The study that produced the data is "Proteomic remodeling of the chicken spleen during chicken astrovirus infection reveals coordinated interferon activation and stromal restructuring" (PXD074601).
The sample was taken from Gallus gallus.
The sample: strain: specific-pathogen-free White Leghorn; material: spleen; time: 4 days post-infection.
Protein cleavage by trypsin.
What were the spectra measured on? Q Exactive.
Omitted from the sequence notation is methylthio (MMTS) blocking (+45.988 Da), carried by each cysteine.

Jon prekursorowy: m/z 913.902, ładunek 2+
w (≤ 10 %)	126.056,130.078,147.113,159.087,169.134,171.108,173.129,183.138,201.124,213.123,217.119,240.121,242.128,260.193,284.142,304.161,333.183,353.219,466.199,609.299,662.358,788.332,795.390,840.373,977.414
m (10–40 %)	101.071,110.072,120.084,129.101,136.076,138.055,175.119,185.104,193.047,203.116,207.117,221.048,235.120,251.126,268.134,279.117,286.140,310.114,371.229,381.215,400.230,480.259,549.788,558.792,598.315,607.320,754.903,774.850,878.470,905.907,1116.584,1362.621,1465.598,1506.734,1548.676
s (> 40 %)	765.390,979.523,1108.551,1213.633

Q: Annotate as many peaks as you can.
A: {"Imm-H": 110.07, "y1": 175.12, "b2": 279.12, "int GVE": 286.14, "y3": 333.18, "int TIGV": 371.23, "y4": 480.26, "y10-H2O^2+": 549.79, "y10^2+": 558.79, "y11-H2O^2+": 598.32, "y11^2+": 607.32, "y5": 609.30, "y7": 765.39, "y14^2+": 774.85, "y15^2+": 840.37, "y8": 878.47, "y9": 979.52, "y10": 1116.58, "y11": 1213.63, "y12": 1362.62, "y14": 1548.68}

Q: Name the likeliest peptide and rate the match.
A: FMADCPHTIGVEFGTR
Match confidence: confident, 99%
Not ruled out: none in contention

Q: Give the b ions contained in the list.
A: b2.

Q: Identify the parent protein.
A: Ras-related protein Rab-14 (RAB14, Q5ZKU5), residues 36 to 51.